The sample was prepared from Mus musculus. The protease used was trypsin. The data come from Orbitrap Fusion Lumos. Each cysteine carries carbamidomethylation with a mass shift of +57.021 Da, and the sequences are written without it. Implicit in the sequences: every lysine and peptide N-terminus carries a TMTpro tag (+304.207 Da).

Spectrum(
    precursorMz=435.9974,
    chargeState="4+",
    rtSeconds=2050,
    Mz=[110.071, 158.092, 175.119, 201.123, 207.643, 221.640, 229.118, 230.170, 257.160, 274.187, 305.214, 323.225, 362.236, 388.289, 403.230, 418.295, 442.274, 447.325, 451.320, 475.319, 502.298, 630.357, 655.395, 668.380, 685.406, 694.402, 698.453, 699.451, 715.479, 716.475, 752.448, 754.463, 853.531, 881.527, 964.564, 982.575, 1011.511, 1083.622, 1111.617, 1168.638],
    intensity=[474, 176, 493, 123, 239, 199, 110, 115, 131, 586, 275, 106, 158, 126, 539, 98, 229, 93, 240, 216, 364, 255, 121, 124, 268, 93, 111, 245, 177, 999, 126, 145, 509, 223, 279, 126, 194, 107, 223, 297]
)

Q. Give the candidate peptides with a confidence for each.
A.
1. RHSPVTEGAVEVR - 0.98

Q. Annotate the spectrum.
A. [(175.12, "y1"), (274.19, "y2"), (403.23, "y3"), (502.30, "y4"), (630.36, "y6"), (685.41, "b3"), (881.53, "b5"), (982.58, "b6"), (1111.62, "b7"), (1168.64, "b8"), (158.09, "y1-17"), (257.16, "y2-17"), (668.38, "b3-17"), (964.56, "b6-18"), (853.53, "a5"), (1083.62, "a7"), (201.12, "internal VT"), (229.12, "internal VE"), (110.07, "imm. H"), (305.21, "intact tag")]

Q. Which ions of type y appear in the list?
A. y1, y2, y3, y4 and y6.